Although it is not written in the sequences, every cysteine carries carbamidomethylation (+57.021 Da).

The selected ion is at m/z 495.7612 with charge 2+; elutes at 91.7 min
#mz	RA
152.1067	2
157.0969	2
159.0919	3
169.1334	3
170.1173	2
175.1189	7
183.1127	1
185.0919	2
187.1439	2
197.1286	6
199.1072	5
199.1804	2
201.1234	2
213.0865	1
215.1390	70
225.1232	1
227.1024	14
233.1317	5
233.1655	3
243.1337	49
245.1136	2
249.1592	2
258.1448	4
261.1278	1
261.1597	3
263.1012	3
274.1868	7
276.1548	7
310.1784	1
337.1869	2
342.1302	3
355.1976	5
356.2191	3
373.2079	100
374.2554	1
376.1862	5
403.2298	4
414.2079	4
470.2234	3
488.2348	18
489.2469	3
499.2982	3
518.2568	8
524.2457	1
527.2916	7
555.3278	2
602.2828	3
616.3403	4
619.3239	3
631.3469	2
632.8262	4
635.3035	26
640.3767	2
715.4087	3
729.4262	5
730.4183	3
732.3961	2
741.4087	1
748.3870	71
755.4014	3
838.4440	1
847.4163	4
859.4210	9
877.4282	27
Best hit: LELFDPEK
Certainty: confident
Calculated mass: 989.5070 Da; Intensity explained: 77%; Bond coverage: 6 of 7; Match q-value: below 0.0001; From protein: Methyltransferase domain-containing protein (aq_1457, O67440); Protein positions: 19-26; Organism: Aquifex aeolicus; Measured neutral mass: 989.508 Da; Stretches of unproven order: E7-K8
Annotation:
y2 +EK: 276.1548
y3 +P: 373.2079
y4 +D: 488.2348
y5 +F: 635.3035
y6 +L: 748.3870
y7 +E: 877.4282
b2 +LE: 243.1337
b3 +L: 356.2191
y2-H2O: 258.1448
y3-H2O: 355.1976
y4-H2O: 470.2234
y7-H2O: 859.4210
b2-H2O: 225.1232
a2: 215.1390
int(DP-CO): 185.0919
int(PE-CO): 199.1072
int(DP): 213.0865
int(PE): 227.1024
int(LF-CO): 233.1655
int(LF): 261.1597
int(FD): 263.1012
int(DPE): 342.1302
int(LFD): 376.1862

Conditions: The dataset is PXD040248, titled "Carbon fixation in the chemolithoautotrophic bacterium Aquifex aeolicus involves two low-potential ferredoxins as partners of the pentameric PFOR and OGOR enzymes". Sample origin: Aquifex aeolicus. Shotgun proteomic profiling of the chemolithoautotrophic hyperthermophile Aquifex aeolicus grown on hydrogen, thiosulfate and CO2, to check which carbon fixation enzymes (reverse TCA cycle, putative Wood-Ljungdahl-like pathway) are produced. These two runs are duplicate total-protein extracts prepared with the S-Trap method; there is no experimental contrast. The sample: strain: VF5; material: cells; medium: SME mineral medium with thiosulfate under H2/CO2; time: late exponential phase; extract: total protein extract (5% SDS), S-Trap digestion. Peptides were generated by digestion with trypsin. Fragment spectra were generated by HCD and measured on Q Exactive.